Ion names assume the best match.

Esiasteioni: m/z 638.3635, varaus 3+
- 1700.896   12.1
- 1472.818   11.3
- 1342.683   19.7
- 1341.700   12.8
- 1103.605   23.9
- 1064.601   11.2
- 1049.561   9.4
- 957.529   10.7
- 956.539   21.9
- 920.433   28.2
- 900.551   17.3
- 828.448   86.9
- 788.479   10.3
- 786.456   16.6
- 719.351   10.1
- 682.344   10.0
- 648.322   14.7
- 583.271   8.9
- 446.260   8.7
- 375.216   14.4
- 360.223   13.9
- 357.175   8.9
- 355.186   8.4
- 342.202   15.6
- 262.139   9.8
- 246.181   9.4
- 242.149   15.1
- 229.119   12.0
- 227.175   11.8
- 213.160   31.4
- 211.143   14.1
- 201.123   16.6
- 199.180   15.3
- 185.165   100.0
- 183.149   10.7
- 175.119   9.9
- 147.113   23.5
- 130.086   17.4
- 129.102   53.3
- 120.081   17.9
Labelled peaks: 147.113 y1 +K; 246.181 y2 +V; 360.223 y3 +N; 828.448 y7; 956.539 y8 +K; 1103.605 y9 +F; 1472.818 y12 +IQQ; 1700.896 y14 +LD; 213.160 b2 +VI; 957.529 b8; 129.102 y1-18; 130.086 y1-17; 1341.700 y11-18; 1342.683 y11-17; 185.165 a2; 199.180 int IL-28; 201.123 int LD-28; 227.175 int IL; 229.119 int LD; 242.149 int IQ; 342.202 int ILD; 357.175 int DIQ; 583.271 int PEEIN; 682.344 int PEEINV; 120.081 imm F
Plausible peptides:
1. VILDIQQFKPEEINVK 99%
PTMs: none
Formula: C88H145N21O26
Precursor error: +0.9 ppm
Share of listed intensity explained: 75%
Organism: Apis mellifera
Precursor neutral mass: 1912.069 Da
Order not fixed by the main ion series: V1-I2, L3-D4, I5-Q7, P10-I13

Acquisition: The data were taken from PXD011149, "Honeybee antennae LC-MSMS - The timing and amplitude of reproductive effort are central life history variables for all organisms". Species sampled: Apis mellifera. Nurse bee antennae homogenized in liquid nitrogen, urea/thiourea/CHAPS lysis, trypsin digestion, high pH reversed-phase fractionation into 7 fractions; nano-LC-MS/MS on Q Exactive HF with EASY-nLC 1200; label-free quantification in PEAKS. Protein cleavage by trypsin.